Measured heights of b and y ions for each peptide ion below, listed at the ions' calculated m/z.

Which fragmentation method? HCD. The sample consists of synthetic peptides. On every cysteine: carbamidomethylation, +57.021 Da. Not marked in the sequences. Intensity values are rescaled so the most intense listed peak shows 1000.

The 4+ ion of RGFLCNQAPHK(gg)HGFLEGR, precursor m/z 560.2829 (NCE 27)
[175.119,20] (y1+)
[232.140,70] (y2+)
[317.660,60] (b5++)
[361.198,110] (b3+)
[374.682,90] (b6++)
[408.212,20] (y7++)
[431.227,170] (y10+++)
[438.711,160] (b7++)
[454.906,30] (y11+++)
[474.282,310] (b4+)
[520.925,40] (b12+++)
[529.281,40] (y8++)
[539.932,20] (b13+++)
[588.950,40] (y14+++)
[591.285,30] (b10++)
[597.810,120] (y9++)
[621.336,30] (y5+)
[626.644,20] (y15+++)
[634.313,170] (b5+)
[646.336,1000] (y10++)
[678.357,130] (y6+)
[681.855,220] (y11++)
[712.354,20] (b11++)
[745.884,80] (y12++)
[748.356,110] (b6+)
[780.884,30] (b12++)
[802.906,80] (y13++)
[815.416,60] (y7+)
[876.414,100] (b7+)
[947.452,40] (b8+)
[1057.554,30] (y8+)

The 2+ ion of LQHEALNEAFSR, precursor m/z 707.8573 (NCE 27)
[175.119,20] (y1+)
[242.150,90] (b2+)
[262.151,20] (y2+)
[379.209,140] (b3+)
[409.219,20] (y3+)
[480.257,60] (y4+)
[508.251,100] (b4+)
[579.289,70] (b5+)
[587.286,1000] (y10++)
[609.299,30] (y5+)
[651.315,40] (y11++)
[692.373,40] (b6+)
[723.342,100] (y6+)
[836.426,90] (y7+)
[907.463,210] (y8+)
[935.458,10] (b8+)
[1036.506,180] (y9+)
[1173.565,170] (y10+)

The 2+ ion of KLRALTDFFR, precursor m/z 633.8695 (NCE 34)
[175.119,660] (y1+)
[242.186,50] (b2+)
[322.187,90] (y2+)
[398.287,90] (b3+)
[399.745,40] (b7++)
[469.256,1000] (y3+)
[473.279,80] (b8++)
[513.280,80] (y8++)
[546.814,30] (b9++)
[569.822,90] (y9++)
[685.330,50] (y5+)
[798.483,680] (b7+)
[869.452,200] (y7+)
[945.552,110] (b8+)
[1092.620,90] (b9+)

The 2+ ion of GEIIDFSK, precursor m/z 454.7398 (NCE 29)
[147.113,100] (y1+)
[187.071,490] (b2+)
[234.145,300] (y2+)
[300.155,100] (b3+)
[305.166,20] (y5++)
[361.708,40] (y6++)
[381.213,370] (y3+)
[426.229,20] (y7++)
[496.240,730] (y4+)
[609.324,1000] (y5+)
[722.408,750] (y6+)

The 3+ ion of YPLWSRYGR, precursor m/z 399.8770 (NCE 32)
[175.119,70] (y1+)
[232.140,20] (y2+)
[261.123,20] (b2+)
[276.156,10] (y4++)
[319.672,70] (y5++)
[395.204,70] (y3+)
[412.712,650] (y6++)
[469.254,1000] (y7++)
[517.780,990] (y8++)
[638.337,30] (y5+)
[824.416,30] (y6+)
[937.500,10] (y7+)